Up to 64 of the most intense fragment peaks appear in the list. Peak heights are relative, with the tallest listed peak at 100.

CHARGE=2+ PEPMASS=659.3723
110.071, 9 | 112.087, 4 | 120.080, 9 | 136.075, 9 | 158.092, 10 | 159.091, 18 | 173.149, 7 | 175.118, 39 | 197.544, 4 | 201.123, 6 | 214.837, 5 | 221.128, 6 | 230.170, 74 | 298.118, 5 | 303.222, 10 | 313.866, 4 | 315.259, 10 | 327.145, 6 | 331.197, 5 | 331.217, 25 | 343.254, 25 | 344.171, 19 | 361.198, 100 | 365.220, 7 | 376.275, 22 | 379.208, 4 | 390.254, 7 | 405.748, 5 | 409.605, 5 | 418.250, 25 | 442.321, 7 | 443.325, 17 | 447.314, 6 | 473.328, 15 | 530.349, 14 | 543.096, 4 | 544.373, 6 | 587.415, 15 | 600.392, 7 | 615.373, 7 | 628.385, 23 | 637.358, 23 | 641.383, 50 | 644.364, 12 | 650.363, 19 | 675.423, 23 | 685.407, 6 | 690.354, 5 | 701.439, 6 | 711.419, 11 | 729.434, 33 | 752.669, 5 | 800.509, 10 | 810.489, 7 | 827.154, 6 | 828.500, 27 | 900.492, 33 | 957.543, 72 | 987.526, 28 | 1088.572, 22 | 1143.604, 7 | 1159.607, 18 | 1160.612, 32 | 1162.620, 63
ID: [+229.1629]-TSPITVEWR
Confidence in the match: moderate, 65%
Next best: [+229.1629]-TSPLTVEWR (very low, 30%)
Neutral mass: 1316.730 Da
What each peak is for the first candidate: 175.12 is y1 +R, 361.20 is y2 +W, 690.35 is y5 +TVE, 900.49 is y7 +PI, 987.53 is y8 +S, 331.22 is b1 +[+229.1629]-T, 418.25 is b2 +S, 628.39 is b4 +PI, 729.43 is b5 +T, 828.50 is b6 +V, 957.54 is b7 +E, 158.09 is y1-NH3, 344.17 is y2-NH3, 711.42 is b5-H2O, 810.49 is b6-H2O, 303.22 is a1, 390.25 is a2, 600.39 is a4, 701.44 is a5, 800.51 is a6, 650.36 is precursor-H2O²⁺, 201.12 is int TV, 112.09 is R-NH3 immonium, 159.09 is W immonium, 230.17 is cleaved tag

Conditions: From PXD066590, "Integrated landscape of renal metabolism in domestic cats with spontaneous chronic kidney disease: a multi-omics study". The sample was prepared from Felis catus. The sample: material: kidney cortex. Enzyme used for proteolysis: trypsin. Instrument of acquisition: Orbitrap Fusion Lumos.